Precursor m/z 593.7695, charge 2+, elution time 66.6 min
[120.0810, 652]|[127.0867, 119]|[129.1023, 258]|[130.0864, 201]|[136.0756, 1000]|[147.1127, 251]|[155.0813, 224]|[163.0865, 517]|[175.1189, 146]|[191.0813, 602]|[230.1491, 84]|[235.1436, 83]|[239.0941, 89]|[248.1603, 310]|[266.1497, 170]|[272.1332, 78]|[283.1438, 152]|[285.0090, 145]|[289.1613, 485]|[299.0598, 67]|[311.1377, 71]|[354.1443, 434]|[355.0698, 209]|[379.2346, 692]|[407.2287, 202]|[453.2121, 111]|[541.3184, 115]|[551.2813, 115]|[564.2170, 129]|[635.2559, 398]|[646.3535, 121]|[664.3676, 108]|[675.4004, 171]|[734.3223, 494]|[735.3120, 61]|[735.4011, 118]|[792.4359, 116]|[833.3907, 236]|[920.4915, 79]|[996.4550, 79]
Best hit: [+43.0058]-FYVVAC[+57.0215]DNR
How sure: 0.99
Elemental formula: C51H75N15O16S; Theoretical neutral mass: 1185.5237 Da; Error: +0.6 ppm; Matched intensity: 55%; Protein match: Eosinophil cationic protein (RNASE3, P12724); Species: Homo sapiens
Peak identities: 120.0810 F immonium, 136.0756 Y immonium, 163.0865 a1, 175.1189 y1, 191.0813 b1, 272.1332 y2-NH3, 289.1613 y2, 354.1443 b2, 453.2121 b3, 564.2170 y4, 635.2559 y5, 734.3223 y6, 833.3907 y7, 996.4550 y8

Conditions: Sample from Homo sapiens. Enzyme used for proteolysis: trypsin. Peptide fragmentation: HCD.